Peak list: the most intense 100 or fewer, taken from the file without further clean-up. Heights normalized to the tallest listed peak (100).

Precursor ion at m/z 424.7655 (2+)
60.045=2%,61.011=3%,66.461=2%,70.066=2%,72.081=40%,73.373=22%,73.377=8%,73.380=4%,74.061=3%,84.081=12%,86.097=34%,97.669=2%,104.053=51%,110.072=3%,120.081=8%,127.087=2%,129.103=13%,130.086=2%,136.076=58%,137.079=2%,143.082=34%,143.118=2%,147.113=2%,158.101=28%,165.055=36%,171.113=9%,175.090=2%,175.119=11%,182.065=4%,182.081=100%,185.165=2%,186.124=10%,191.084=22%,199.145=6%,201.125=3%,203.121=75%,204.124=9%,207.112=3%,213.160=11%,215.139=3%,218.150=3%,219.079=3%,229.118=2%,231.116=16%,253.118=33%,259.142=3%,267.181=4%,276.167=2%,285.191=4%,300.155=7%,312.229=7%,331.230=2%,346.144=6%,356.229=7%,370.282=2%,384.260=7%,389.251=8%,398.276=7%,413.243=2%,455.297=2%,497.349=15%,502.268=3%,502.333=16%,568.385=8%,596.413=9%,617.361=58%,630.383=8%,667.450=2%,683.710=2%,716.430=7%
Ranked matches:
#1 GKVIVVAY (confident)
Elemental formula: C41H69N9O10
Calculated monoisotopic mass: 847.5167 Da
Precursor error: -0.3 ppm
Share of listed intensity explained: 38%
Bonds covered: 6 of 7
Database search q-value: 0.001
Observed mass: 847.516 Da
Peptide ends: one end was not made by the enzyme
Order not shown by the fragments: G1-K2
Annotated peaks:
72.081  immonium V
84.081  immonium K-NH3
86.097  immonium L/I
136.076  immonium Y
137.079  immonium Y 13C
182.081  y1
186.124  b2
253.118  y2
267.181  b3-H2O
285.191  b3
312.229  internal VIV
370.282  a4
398.276  b4
497.349  b5
596.413  b6
667.450  b7

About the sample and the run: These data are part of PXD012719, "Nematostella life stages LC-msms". The sample was prepared from Nematostella vectensis. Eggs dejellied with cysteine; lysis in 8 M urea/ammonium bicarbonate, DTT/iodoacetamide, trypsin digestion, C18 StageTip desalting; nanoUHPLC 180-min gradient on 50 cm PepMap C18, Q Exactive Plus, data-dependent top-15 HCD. enzyme=trypsin. The software merged each recognised isotope cluster into one peak at charge 1.